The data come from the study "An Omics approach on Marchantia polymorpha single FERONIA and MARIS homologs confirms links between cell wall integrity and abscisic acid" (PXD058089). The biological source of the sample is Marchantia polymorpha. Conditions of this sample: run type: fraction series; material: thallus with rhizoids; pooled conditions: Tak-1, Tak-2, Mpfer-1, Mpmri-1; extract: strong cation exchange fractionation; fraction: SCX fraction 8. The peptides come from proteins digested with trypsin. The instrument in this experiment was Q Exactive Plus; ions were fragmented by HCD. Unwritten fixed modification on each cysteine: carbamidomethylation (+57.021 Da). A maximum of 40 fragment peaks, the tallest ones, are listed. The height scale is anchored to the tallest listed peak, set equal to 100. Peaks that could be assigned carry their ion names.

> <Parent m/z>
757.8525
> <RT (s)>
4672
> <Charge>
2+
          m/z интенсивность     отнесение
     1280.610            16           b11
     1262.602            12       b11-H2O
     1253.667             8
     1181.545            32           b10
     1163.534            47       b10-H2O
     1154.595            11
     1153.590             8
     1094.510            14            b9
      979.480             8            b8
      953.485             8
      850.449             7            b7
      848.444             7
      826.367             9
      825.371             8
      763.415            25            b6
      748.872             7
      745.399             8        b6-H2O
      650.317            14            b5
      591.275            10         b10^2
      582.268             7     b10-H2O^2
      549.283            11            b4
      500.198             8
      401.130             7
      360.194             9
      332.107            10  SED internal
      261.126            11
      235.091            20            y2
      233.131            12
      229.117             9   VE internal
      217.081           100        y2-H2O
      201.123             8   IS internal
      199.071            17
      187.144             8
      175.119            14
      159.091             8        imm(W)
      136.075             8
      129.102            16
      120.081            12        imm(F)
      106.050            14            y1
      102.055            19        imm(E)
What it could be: {"KSFWTISEDSVES": 0.99}
Modified residues: none
Formula: C67H99N15O25
Precursor error: -2.1 ppm
Protein: Methyltransferase (AXG93_3791s1070, A0A176WNM5)